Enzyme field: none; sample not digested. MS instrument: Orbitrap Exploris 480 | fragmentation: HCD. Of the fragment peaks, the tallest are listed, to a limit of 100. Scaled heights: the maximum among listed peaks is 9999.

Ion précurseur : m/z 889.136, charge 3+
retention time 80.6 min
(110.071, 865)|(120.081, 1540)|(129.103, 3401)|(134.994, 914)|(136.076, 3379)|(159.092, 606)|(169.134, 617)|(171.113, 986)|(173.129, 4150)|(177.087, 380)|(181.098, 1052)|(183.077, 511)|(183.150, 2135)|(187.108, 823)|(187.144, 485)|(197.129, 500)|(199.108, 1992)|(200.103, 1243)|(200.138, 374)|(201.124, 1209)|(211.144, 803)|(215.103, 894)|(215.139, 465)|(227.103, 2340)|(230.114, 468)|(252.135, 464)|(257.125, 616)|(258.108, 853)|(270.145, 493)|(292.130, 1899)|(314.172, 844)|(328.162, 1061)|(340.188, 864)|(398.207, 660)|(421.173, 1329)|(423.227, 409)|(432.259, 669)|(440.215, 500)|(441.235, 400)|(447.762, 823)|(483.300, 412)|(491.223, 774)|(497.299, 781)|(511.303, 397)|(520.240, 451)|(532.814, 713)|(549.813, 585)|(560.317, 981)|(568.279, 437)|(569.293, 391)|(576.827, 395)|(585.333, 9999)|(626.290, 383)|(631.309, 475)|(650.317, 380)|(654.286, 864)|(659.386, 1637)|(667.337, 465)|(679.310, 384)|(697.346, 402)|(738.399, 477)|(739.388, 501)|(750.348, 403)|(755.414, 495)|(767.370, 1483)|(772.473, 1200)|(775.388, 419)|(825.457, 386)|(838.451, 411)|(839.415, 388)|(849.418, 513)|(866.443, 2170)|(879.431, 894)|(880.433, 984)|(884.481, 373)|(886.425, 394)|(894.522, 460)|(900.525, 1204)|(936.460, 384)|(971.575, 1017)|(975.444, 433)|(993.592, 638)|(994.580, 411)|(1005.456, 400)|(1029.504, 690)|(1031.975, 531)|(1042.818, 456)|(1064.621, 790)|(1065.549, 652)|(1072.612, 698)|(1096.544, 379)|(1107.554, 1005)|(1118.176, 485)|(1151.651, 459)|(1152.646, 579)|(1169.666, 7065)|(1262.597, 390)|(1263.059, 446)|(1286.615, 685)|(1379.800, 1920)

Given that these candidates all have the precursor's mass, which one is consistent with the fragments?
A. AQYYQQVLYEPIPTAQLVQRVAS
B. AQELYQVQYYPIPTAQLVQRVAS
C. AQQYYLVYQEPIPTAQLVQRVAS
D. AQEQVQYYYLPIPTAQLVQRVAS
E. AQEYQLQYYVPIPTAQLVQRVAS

Candidate C. Matched b and y ion counts: 14 for A, 13 for B, 19 for C, 13 for D and 13 for E.

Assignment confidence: secure, 99%
Fragment ions: 136.08 -> imm Y, 171.11 -> int VA, 177.09 -> y2, 181.10 -> int PT-H2O, 183.08 -> b2-NH3, 183.15 -> int PI-CO, 199.11 -> int PT, 200.10 -> b2, 211.14 -> int PI, 227.10 -> int EP, 230.11 -> int QE-CO, 252.14 -> int PTA-H2O, 257.13 -> int QQ, 258.11 -> int QE, 270.15 -> int PTA, 292.13 -> int QY, 328.16 -> b3, 340.19 -> int EPI, 421.17 -> int YQE, 432.26 -> y4, 440.22 -> int YYL, 483.30 -> int VQRV, 491.22 -> b4, 520.24 -> int VYQE, 560.32 -> y5, 568.28 -> int QYYL, 576.83 -> y11-NH3++, 585.33 -> y11++, 626.29 -> a5, 654.29 -> b5, 659.39 -> y6, 750.35 -> b6-NH3, 767.37 -> b6, 772.47 -> y7, 838.45 -> a7, 849.42 -> b7-NH3, 866.44 -> b7, 900.53 -> y8, 971.58 -> y9, 1029.50 -> b8, 1072.61 -> y10, 1151.65 -> y11-H2O, 1152.65 -> y11-NH3, 1169.67 -> y11, 1286.62 -> b10, 1379.80 -> y13